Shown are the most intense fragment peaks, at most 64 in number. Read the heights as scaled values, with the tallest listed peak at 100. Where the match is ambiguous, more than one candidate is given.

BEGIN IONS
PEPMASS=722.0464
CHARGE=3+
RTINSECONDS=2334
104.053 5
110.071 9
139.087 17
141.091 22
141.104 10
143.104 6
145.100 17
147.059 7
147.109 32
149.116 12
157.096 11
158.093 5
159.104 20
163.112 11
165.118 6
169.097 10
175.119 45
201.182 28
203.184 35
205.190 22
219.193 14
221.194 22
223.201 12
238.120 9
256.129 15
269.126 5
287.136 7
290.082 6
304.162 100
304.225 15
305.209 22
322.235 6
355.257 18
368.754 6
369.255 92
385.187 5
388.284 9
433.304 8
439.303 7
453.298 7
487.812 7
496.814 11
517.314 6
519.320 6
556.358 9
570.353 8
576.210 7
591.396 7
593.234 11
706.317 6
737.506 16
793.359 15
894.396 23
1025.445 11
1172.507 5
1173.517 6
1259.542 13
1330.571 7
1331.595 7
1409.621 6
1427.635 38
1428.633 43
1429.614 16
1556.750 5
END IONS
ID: [+304.2054]-K[+304.2054]PASFMTSIC[+71.0371]DER
Probability correct: 0.75
Observed mass: 2163.117 Da
Peak labels:
immonium M 104.053
internal PA-CO 141.104
y1-NH3 158.093
internal PA 169.097
y1 175.119
internal PAS-H2O 238.120
internal PAS 256.129
y2-NH3 287.136
internal C[+71.0371]D 290.082
y2 304.162
b1 2+ 369.255
b3 2+ 453.298
b4-H2O 2+ 487.812
b4 2+ 496.814
b5 2+ 570.353
y4-NH3 576.210
y4 593.234
y5 706.317
b1 737.506
y6 793.359
y7 894.396
y8 1025.445
y9 1172.507
y9 isotope 1173.517
y10 1259.542
y11 1330.571
y12-H2O 1409.621
y12 1427.635
y12 isotope 1428.633

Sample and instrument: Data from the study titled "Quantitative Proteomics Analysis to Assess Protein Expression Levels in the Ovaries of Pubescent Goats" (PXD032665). The sample was taken from Capra hircus. Sample conditions: strain: Anhui white goat; material: ovary; itraq mix: prepubertal and pubertal ovaries. The protease used was trypsin. The instrument used was Q Exactive HF.